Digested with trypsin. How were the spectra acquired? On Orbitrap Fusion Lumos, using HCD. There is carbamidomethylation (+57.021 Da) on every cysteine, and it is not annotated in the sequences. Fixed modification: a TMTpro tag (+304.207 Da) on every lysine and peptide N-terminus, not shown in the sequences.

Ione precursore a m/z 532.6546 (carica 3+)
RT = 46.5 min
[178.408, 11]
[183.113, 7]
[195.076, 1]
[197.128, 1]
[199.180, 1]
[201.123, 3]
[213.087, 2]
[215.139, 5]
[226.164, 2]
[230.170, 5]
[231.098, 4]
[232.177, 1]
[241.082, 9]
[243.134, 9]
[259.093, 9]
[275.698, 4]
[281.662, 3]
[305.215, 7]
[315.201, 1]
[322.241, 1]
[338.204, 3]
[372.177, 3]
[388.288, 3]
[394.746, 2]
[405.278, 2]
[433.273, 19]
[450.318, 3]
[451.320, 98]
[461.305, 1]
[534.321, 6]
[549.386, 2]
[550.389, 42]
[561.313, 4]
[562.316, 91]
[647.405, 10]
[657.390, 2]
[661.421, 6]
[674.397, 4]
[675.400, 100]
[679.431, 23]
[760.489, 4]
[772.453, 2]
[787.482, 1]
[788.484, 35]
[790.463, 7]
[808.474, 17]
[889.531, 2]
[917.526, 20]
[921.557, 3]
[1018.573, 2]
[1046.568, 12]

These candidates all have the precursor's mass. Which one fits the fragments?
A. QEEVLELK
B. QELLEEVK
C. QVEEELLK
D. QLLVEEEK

B
Ion matches (b and y): 4 for A, 13 for B, 3 for C and 3 for D.

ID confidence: 0.99
Interpreted peaks:
y1: 451.32
y1²⁺: 226.16
y2: 550.39
y2²⁺: 275.70
y3: 679.43
y4: 808.47
y5: 921.56
b1: 433.27
b2: 562.32
b3: 675.40
b4: 788.48
b5: 917.53
b6: 1046.57
y3-H2O: 661.42
y4-H2O: 790.46
b3-H2O: 657.39
a1: 405.28
a2: 534.32
a3: 647.41
a4: 760.49
a5: 889.53
a6: 1018.57
internal EL-CO: 215.14
internal EE-CO: 231.10
internal EE-H2O: 241.08
internal EL: 243.13
internal EE: 259.09
internal LEE: 372.18
cleaved tag: 305.22